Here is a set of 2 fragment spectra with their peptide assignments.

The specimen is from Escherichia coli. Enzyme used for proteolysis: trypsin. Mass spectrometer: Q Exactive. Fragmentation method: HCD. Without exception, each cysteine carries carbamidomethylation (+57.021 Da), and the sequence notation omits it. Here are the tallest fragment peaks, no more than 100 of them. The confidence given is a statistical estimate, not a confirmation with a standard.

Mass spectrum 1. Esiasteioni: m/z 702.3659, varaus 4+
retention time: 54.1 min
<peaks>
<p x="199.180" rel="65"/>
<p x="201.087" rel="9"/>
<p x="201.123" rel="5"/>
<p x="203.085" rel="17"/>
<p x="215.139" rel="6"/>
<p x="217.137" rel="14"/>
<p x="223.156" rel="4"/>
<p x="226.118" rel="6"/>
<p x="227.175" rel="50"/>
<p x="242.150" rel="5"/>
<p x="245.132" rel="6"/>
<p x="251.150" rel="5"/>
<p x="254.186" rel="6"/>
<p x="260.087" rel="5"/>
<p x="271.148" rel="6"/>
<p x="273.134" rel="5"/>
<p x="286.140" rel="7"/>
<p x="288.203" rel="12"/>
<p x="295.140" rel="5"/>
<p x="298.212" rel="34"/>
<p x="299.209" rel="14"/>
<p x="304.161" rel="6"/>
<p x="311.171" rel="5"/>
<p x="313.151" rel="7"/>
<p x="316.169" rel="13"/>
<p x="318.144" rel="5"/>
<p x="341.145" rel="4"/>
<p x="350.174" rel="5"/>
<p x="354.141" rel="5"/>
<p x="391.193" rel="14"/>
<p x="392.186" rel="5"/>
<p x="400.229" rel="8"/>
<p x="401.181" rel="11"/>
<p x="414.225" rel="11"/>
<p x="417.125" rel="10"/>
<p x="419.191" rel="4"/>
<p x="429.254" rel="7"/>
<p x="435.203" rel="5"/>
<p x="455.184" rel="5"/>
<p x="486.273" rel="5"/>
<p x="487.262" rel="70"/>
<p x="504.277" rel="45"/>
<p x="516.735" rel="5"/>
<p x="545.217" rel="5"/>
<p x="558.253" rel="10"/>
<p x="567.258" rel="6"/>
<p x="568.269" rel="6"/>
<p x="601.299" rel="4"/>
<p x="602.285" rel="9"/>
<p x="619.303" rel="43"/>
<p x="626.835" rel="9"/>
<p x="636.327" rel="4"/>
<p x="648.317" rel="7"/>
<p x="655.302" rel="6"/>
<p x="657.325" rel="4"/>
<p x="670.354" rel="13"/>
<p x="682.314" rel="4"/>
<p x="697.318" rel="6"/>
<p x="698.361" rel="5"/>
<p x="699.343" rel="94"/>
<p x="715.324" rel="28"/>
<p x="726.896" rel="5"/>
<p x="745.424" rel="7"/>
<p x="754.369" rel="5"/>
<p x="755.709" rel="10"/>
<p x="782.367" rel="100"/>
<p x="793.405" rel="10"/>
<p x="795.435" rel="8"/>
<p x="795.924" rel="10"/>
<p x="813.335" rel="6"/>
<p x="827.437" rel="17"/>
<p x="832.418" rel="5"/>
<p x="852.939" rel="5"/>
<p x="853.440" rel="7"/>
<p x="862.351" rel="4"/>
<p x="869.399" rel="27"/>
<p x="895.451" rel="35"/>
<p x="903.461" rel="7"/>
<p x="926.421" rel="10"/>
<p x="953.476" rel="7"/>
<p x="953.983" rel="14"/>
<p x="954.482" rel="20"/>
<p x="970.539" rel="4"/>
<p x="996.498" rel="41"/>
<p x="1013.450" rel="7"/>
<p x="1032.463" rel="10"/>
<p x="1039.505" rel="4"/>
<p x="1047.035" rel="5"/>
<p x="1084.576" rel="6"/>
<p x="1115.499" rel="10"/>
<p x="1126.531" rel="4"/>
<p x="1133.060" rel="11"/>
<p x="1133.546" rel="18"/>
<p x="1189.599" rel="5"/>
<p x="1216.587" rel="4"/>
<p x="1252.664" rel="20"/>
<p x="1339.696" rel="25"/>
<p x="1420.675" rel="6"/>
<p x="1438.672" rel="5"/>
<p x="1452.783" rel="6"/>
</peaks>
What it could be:
1. ILAMLGDSVTTDHISPAGSIKPDSPAGR [almost certain]
Formula: C120H200N34O41S; Calculated mass: 2805.4331 Da; Mass error: +0.5 ppm; Intensity explained: 50%; Bonds covered: 17 of 27; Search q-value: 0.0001; Precursor neutral mass: 2805.434 Da; Order taken from the database: G6-D7, S8-V9, D12-H13, P16-A17, G18-I20, P25-R28
Annotation: 400.229 [y4], 487.262 [y5], 602.285 [y6], 699.343 [y7], 350.174 [y7(2+)], 827.437 [y8], 414.225 [y8(2+)], 1084.576 [y11], 1252.664 [y13], 626.835 [y13(2+)], 1339.696 [y14], 670.354 [y14(2+)], 1452.783 [y15], 726.896 [y15(2+)], 852.939 [y17(2+)], 903.461 [y18(2+)], 953.983 [y19(2+)], 636.327 [y19(3+)], 1047.035 [y21(2+)], 698.361 [y21(3+)], 1133.060 [y23(2+)], 755.709 [y23(3+)], 1189.599 [y24(2+)], 793.405 [y24(3+)], 227.175 [b2], 298.212 [b3], 429.254 [b4], 682.314 [y7-17], 199.180 [a2], 201.123 [internal VT], 203.085 [internal AM], 217.137 [internal ML-28], 223.156 [internal HI-28], 226.118 [internal PAG], 245.132 [internal ML], 251.150 [internal HI], 260.087 [internal GDS], 286.140 [internal LGD], 313.151 [internal SPAG], 316.169 [internal LAM], 354.141 [internal TDH], 853.440 [y17(2+) iso1], 954.482 [y19(2+) iso1]

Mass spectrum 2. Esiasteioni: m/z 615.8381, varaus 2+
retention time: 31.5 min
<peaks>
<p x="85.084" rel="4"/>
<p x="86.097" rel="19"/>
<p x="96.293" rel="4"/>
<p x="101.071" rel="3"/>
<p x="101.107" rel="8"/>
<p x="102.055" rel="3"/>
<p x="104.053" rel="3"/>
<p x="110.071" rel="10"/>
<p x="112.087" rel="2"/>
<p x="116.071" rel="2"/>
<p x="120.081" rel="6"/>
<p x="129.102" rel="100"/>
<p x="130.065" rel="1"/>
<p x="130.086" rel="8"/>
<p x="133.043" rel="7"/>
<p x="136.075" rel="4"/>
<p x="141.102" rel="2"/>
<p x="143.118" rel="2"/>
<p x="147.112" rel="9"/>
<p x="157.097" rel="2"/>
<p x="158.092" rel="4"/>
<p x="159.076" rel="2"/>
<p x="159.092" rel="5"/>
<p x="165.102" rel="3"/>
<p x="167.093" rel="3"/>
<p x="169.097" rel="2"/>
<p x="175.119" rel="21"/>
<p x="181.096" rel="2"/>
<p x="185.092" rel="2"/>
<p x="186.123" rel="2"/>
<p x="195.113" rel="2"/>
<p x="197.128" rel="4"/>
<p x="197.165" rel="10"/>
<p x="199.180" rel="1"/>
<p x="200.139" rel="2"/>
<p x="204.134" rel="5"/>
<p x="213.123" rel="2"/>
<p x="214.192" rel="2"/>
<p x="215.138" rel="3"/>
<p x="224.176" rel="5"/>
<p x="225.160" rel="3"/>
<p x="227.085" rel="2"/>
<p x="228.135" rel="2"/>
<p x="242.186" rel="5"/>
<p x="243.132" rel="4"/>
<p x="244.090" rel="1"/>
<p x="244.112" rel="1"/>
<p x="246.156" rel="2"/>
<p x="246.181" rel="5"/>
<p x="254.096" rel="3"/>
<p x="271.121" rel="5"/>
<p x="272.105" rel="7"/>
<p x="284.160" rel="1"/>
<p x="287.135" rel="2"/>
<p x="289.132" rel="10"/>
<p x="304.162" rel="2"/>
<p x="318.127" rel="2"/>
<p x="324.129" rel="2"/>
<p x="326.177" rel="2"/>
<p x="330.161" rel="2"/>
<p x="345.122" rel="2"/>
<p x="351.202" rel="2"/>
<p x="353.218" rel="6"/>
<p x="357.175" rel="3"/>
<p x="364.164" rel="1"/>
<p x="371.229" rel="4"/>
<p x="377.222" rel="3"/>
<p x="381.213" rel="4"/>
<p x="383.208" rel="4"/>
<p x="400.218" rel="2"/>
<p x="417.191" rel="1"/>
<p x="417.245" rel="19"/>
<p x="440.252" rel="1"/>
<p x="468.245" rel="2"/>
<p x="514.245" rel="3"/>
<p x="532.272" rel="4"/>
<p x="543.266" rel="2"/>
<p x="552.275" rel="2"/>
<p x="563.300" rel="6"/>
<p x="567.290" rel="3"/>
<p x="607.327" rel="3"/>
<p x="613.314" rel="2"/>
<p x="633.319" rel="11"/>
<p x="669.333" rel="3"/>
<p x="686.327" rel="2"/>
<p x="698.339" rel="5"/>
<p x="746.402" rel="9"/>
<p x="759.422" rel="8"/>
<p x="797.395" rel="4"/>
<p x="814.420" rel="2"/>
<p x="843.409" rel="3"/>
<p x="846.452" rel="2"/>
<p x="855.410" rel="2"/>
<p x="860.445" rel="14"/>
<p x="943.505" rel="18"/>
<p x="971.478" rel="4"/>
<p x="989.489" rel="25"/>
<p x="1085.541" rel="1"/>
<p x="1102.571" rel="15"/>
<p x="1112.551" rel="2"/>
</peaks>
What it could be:
1. KLENLTDIER [almost certain]
Formula: C52H91N15O19; Calculated mass: 1229.6616 Da; Mass error: +0.1 ppm; Intensity explained: 37%; Bonds covered: 9 of 9; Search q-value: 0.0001; Precursor neutral mass: 1229.662 Da; Order taken from the database: none
Annotation: 175.119 [y1], 304.162 [y2], 417.245 [y3], 532.272 [y4], 633.319 [y5], 746.402 [y6], 860.445 [y7], 989.489 [y8], 1102.571 [y9], 242.186 [b2], 371.229 [b3], 158.092 [y1-17], 287.135 [y2-17], 400.218 [y3-17], 971.478 [y8-18], 1085.541 [y9-17], 224.176 [b2-18], 225.160 [b2-17], 353.218 [b3-18], 468.245 [b4-17], 797.395 [b7-17], 101.107 [a1], 214.192 [a2], 607.327 [precursor-17(2+)], 357.175 [internal LEN], 86.097 [immonium L/I], 102.055 [immonium E], 112.087 [immonium R-17]